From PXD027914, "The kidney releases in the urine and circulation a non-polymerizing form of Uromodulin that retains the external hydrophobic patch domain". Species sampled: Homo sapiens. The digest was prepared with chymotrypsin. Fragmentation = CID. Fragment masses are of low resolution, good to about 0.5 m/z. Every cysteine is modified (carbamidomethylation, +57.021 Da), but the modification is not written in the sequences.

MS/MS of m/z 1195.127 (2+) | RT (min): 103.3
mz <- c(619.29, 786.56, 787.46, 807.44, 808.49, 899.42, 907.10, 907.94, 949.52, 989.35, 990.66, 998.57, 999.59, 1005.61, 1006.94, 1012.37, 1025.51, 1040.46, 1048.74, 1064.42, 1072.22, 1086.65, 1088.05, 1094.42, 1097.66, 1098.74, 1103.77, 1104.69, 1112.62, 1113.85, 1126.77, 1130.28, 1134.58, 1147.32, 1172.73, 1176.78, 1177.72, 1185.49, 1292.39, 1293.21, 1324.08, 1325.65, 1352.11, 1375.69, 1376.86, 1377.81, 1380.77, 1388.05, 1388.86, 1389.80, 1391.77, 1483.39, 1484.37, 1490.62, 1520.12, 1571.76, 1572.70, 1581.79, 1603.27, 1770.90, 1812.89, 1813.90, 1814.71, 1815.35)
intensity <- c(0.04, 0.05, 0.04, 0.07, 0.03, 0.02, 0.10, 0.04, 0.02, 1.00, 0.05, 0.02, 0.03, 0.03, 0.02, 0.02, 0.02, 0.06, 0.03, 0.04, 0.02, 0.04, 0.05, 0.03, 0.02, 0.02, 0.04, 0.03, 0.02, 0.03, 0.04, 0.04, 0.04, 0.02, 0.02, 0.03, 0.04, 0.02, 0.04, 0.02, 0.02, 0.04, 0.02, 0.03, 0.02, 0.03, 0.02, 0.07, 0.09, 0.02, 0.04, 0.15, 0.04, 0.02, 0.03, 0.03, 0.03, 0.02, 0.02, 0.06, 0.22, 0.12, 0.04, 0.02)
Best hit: LTPKVTCVVVDISKDDPEVQF
Match confidence: 90%
Modified residues: only the fixed ones
Calculated mass: 2388.2247 Da
Explained intensity: 13%
Residues the ladder does not order: L1-T2, P3-V8, S13-D16, P17-F21
Identified fragments:
| m/z | ion |
|---|---|
| 1770.90 | b16 |
| 1088.05 | y19++ |
| 1064.42 | y9 |
| 1177.72 | y10 |
| 1391.77 | y12 |
| 1325.65 | b12 |
| 619.29 | y5 |
| 1572.70 | y14-NH3 |
| 1571.76 | y14-H2O |
| 1097.66 | b10 |
| 998.57 | b9 |
| 899.42 | b8 |